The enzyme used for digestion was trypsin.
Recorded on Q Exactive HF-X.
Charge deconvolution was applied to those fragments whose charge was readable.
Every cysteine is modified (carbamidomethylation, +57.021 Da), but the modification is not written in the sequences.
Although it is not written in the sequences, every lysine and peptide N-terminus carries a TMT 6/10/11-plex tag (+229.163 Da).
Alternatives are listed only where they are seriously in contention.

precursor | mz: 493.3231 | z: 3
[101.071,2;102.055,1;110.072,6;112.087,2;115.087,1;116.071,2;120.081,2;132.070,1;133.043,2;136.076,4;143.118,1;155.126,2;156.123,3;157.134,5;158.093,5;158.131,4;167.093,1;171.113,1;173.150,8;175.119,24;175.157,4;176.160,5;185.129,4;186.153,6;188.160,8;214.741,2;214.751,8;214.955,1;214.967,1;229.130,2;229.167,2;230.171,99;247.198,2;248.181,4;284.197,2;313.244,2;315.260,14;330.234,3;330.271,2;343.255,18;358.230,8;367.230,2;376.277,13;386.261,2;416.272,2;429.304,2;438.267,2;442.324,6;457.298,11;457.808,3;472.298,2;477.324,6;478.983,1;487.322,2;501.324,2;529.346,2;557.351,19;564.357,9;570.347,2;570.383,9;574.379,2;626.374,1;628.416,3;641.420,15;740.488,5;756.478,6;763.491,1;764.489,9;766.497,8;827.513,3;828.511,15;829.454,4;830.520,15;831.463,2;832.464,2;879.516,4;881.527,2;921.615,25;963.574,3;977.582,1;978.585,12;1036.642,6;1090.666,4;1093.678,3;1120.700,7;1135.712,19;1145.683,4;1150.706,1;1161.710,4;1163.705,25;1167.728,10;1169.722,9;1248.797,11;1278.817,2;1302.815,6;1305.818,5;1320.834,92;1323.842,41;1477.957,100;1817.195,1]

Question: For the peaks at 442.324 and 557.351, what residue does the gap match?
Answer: They sit 115.027 apart, and that matches aspartate (D) (residue mass 115.027).

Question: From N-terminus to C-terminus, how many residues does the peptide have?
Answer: 7 residues long.

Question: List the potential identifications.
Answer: IVDKSTK (very high, 99%)

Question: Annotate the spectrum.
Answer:
ion	m/z
intact tag	230.171
a1	315.260
b1	343.255
y1	376.277
b2	442.324
b4^2	457.808
y2	477.324
parent-H2O^3	487.322
b5^2	501.324
b3	557.351
y3	564.357
y4	921.615
y5	1036.642
y6	1135.712
parent	1477.957